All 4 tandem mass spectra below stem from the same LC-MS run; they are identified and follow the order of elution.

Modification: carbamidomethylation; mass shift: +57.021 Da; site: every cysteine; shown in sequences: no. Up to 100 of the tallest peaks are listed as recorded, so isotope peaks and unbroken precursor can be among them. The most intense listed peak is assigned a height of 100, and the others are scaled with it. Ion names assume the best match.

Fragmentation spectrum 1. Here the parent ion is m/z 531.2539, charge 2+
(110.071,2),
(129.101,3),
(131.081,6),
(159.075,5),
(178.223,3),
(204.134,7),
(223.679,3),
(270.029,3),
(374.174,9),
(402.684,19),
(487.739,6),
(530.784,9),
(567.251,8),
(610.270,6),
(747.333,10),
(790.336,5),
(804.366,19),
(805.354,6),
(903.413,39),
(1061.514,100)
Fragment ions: 204.134 y2 +GK, 747.333 y6, 374.174 y6++, 804.366 y7 +G, 402.684 y7++, 487.739 y9++ +AV, 159.075 b2 +SA, 567.251 b6, 129.101 y1-H2O, 131.081 a2, 110.071 imm H
Likeliest peptide: SAVGHDYQGK
Estimated confidence: firm, 99%

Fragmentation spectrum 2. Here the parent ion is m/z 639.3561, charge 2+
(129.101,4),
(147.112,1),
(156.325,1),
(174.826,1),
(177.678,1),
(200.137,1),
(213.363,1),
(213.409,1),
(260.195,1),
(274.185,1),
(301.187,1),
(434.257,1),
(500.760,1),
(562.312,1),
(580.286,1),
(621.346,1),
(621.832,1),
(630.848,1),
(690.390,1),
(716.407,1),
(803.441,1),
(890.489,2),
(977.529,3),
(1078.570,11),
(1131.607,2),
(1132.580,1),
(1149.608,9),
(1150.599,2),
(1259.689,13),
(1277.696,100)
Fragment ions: 147.112 y1 +K, 260.195 y2 +L, 434.257 y4 +SS, 562.312 y5 +Q, 690.390 y6 +Q, 890.489 y8 +SL, 977.529 y9 +S, 1078.570 y10 +T, 1149.608 y11 +A, 200.137 b2 +KA, 301.187 b3 +T, 1131.607 b11, 129.101 y1-H2O, 1132.580 y11-NH3, 500.760 b10-H2O++, 630.848 prec-NH3++, 1277.696 prec
Likeliest peptide: KATSSLQQSSLK
Estimated confidence: firm, 99%

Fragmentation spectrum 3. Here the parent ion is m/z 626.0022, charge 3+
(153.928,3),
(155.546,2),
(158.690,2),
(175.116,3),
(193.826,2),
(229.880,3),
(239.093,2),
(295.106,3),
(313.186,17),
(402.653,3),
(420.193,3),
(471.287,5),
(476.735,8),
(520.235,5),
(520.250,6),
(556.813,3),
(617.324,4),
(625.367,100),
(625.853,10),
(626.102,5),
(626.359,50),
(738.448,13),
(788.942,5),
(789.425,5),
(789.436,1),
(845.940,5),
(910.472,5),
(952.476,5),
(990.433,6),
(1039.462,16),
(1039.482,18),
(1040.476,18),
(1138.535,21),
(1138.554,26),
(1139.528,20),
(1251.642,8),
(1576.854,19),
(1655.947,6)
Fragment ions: 471.287 y5, 313.186 y7++ +PG, 738.448 y8 +I, 1576.854 y17, 788.942 y17++, 1039.482 b11, 520.250 b11++, 1138.554 b12 +V, 1251.642 b13 +I, 617.324 b13-H2O++
Likeliest peptide: GEIGDRGPAGEVIPGPVGAK
Estimated confidence: good, 90%

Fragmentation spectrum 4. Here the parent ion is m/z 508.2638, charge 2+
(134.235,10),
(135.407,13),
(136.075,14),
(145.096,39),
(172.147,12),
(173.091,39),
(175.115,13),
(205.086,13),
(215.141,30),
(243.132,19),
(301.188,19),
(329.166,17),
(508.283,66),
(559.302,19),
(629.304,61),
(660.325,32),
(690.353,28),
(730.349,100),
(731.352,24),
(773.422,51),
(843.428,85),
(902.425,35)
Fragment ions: 629.304 y5, 730.349 y6 +T, 843.428 y7 +L, 173.091 b2 +TA, 660.325 b7-H2O, 145.096 a2, 215.141 internal-LT, 136.075 imm Y, 731.352 y6 iso1
Likeliest peptide: TALTSFGYR
Estimated confidence: good, 90%

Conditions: Sample: Drosophila melanogaster. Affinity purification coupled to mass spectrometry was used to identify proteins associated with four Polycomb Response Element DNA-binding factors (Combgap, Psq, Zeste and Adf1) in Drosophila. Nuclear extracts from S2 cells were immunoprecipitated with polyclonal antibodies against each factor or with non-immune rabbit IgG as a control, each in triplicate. Sample conditions: strain: S2 cells; material: nuclear extract; extract: immunoprecipitation eluate. The proteins underwent trypsin digestion. MS instrument: Orbitrap Fusion Lumos.